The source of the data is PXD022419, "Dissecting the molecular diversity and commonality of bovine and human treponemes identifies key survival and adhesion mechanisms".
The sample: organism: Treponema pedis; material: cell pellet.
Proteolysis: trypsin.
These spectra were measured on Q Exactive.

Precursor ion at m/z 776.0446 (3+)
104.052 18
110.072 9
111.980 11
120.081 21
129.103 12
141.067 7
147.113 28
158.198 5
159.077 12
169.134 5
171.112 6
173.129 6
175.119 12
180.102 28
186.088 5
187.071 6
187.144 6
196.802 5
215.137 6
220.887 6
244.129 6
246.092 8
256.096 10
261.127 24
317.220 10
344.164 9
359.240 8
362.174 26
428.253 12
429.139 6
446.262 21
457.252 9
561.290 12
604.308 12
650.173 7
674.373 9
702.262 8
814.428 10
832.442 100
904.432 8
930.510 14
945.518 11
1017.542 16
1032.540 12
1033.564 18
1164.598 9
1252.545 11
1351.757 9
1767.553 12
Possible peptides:
1) IM[+15.9949]TIETADSANMSIGTIDEGLK [secure, 99%]
Formula: C96H164N24O38S2; Precursor error: +1.7 ppm; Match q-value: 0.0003; From protein: Flagellin (TPE_2205, S6A8Z3)
Fragment matches:
104.052 18 M immonium
110.072 9 unknown
111.980 11 unknown
120.081 21 unknown
129.103 12 y1-H2O
141.067 7 internal-SA-H2O
147.113 28 y1
158.198 5 unknown
159.077 12 internal-SA
169.134 5 unknown
171.112 6 internal-IG
173.129 6 unknown
175.119 12 unknown
180.102 28 unknown
186.088 5 internal-AN
187.071 6 internal-AD
187.144 6 internal-TI-CO
196.802 5 unknown
215.137 6 internal-TI
220.887 6 unknown
244.129 6 unknown
246.092 8 internal-NM
256.096 10 unknown
261.127 24 b2
317.220 10 y3
344.164 9 b3-H2O
359.240 8 unknown
362.174 26 b3
428.253 12 y4-H2O
429.139 6 unknown
446.262 21 y4
457.252 9 b4-H2O
561.290 12 y5
604.308 12 b5
650.173 7 unknown
674.373 9 y6
702.262 8 unknown
814.428 10 y8-H2O
832.442 100 y8
904.432 8 unknown
930.510 14 unknown
945.518 11 y9
1017.542 16 unknown
1032.540 12 unknown
1033.564 18 unknown
1164.598 9 unknown
1252.545 11 unknown
1351.757 9 unknown
1767.553 12 unknown